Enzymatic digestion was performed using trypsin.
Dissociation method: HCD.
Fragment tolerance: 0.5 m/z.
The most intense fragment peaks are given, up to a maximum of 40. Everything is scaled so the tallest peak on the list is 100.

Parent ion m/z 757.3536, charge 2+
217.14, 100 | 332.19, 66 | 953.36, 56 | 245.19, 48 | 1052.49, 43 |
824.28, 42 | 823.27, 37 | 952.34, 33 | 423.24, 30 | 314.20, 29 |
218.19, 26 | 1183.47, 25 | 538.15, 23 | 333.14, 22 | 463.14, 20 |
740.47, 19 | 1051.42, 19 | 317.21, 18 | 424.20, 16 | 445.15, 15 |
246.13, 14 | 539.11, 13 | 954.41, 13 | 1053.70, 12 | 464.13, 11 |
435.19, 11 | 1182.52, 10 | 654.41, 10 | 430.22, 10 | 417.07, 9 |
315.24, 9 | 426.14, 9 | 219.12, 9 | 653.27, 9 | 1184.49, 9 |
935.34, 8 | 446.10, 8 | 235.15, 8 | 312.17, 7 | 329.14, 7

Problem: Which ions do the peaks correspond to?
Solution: 217.14: a2, 332.19: b3, 245.19: b2, 823.27: y7, 952.34: y8, 423.24: y3, 314.20: b3-H2O, 538.15: y4, 463.14: b4, 1051.42: y9, 445.15: b4-H2O, 435.19: a4, 1182.52: y10, 653.27: y5, 935.34: y8-NH3

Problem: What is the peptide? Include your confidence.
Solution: PFSMVEGLDDTFR
Reliability: 99%

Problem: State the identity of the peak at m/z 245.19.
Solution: The peak at m/z 245.19 comes from b2, that is, the first 2 residues (PF), charge 1+.

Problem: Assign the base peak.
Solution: m/z 217.14 is identified as a2, representing the first 2 residues (PF), charge 1+, minus CO.